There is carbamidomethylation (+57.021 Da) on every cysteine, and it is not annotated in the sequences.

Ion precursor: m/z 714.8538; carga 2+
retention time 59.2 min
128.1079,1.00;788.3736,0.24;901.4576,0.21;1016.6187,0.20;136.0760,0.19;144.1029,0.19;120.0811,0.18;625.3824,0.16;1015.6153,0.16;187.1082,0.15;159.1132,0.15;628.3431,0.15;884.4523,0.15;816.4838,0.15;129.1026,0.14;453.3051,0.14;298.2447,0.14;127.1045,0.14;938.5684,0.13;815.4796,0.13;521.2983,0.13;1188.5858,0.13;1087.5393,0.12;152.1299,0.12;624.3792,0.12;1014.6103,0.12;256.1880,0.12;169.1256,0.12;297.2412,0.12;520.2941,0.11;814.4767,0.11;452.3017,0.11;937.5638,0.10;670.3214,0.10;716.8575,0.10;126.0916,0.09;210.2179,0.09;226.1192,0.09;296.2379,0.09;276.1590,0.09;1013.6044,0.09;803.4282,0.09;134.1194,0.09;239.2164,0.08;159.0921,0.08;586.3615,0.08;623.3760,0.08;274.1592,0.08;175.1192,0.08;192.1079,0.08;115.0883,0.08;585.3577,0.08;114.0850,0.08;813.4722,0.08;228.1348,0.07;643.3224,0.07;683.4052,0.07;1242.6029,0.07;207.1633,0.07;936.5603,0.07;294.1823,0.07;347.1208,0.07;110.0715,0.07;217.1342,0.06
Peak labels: 294.1823 [y2], 670.3214 [y5], 884.4523 [y7], 1242.6029 [y11], 187.1082 [b2], 226.1192 [b3-H2O], 159.1132 [a2], 120.0811 [imm. F]
Ranked matches: {"VSGSDVTLNFDKF": "75%"}
Measured neutral mass: 1427.693 Da

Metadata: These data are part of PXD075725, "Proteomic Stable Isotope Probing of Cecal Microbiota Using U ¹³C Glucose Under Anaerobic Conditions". Peptides were produced with trypsin as the protease. Fragmentation by HCD; spectra measured on Orbitrap Fusion Lumos.